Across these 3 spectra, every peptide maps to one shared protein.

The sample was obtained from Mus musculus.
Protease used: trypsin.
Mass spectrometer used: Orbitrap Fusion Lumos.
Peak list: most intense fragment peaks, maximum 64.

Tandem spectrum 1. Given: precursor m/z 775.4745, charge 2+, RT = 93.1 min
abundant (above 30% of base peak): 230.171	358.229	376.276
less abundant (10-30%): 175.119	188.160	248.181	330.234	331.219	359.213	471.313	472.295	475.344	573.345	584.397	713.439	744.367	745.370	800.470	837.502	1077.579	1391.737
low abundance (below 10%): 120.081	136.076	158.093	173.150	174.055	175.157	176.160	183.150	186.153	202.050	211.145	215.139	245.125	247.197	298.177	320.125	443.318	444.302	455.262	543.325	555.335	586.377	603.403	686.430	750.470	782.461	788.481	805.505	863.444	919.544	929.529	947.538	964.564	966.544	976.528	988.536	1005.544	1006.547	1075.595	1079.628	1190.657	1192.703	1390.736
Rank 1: (+229.16)-QLLESFQVK(+229.16)
Reliability: 99%
Fragment ions: y1+ +K(+229.16) at 376.276, y2+ +V at 475.344, y3+ +Q at 603.403, y4+ +F at 750.470, y5+ +S at 837.502, y6+ +E at 966.544, y7+ +L at 1079.628, y8+ +L at 1192.703, b1+ +(+229.16)-Q at 358.229, b2+ +L at 471.313, b3+ +L at 584.397, b4+ +E at 713.439, b5+ +S at 800.470, b6+ +F at 947.538, b7+ +Q at 1075.595, y3-NH3+ at 586.377, b5-H2O+ at 782.461, b6-H2O+ at 929.529, a1+ at 330.234, a2+ at 443.318, a6+ at 919.544, immonium F at 120.081, whole tag at 230.171

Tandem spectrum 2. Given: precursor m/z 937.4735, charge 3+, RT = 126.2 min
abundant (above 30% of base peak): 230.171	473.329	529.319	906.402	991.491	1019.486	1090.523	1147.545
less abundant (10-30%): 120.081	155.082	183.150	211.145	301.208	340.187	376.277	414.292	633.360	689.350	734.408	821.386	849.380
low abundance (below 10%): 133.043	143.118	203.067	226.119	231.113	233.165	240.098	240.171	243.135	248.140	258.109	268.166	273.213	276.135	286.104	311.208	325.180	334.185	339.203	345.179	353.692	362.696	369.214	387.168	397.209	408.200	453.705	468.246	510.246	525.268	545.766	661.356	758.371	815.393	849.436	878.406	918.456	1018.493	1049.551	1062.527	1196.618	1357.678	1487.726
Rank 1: (+229.16)-ALDC(+57.02)C(+57.02)GIAGPLEQFISDTC(+57.02)PK(+229.16)
Reliability: 99%
Fragment ions: y1+ +K(+229.16) at 376.277, y2+ +P at 473.329, y3+ +C(+57.02) at 633.360, y4+ +T at 734.408, y5+ +D at 849.436, y7+ +IS at 1049.551, y8+ +F at 1196.618, b1+ +(+229.16)-A at 301.208, b2+ +L at 414.292, b3+ +D at 529.319, b4+ +C(+57.02) at 689.350, b5+ +C(+57.02) at 849.380, b6+ +G at 906.402, b7+ +I at 1019.486, b8+ +A at 1090.523, b9+ +G at 1147.545, b11+ +PL at 1357.678, y6-H2O+ at 918.456, a1+ at 273.213, a4+ at 661.356, a5+ at 821.386, a6+ at 878.406, a7+ at 991.491, a8+ at 1062.527, internal GP at 155.082, internal PL-CO at 183.150, internal SD at 203.067, internal PL at 211.145, internal AGP at 226.119, internal EQ-H2O at 240.098, internal LE at 243.135, internal QF-CO at 248.140, internal EQ at 258.109, internal GPL at 268.166, internal QF at 276.135, internal IAGP at 339.203, internal PLE at 340.187, internal GPLE at 397.209, internal PLEQ at 468.246, immonium F at 120.081, immonium C(cam) at 133.043, whole tag at 230.171

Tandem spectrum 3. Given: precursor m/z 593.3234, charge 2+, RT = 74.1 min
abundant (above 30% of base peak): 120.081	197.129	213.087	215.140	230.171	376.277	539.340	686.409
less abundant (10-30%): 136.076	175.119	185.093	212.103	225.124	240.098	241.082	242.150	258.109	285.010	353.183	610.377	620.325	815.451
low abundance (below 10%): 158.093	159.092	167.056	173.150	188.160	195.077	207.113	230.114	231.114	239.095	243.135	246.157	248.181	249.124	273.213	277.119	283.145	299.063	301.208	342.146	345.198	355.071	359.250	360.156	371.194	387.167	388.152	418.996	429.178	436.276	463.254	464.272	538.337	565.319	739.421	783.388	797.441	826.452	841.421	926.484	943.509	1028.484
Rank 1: ELQEFYK(+229.16)
Reliability: 98%
Fragment ions: y1+ +K(+229.16) at 376.277, y2+ +Y at 539.340, y3+ +F at 686.409, y4+ +E at 815.451, y5+ +Q at 943.509, b2+ +EL at 243.135, b3+ +Q at 371.194, y1-NH3+ at 359.250, y4-H2O+ at 797.441, y5-NH3+ at 926.484, y5-H2O++ at 463.254, b2-H2O+ at 225.124, b3-H2O+ at 353.183, a2+ at 215.140, internal QE-CO at 230.114, internal QE-H2O at 240.098, internal LQ at 242.150, internal EF-CO at 249.124, internal QE at 258.109, internal EF at 277.119, immonium F at 120.081, immonium Y at 136.076, whole tag at 230.171

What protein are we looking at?
CD9 antigen (Cd9, P40240).

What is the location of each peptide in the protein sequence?
ELQEFYK (118-124), ALDCCGIAGPLEQFISDTCPK (147-167), QLLESFQVK (169-177).

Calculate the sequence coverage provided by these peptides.
Sequence coverage: 37/226 residues, 16%.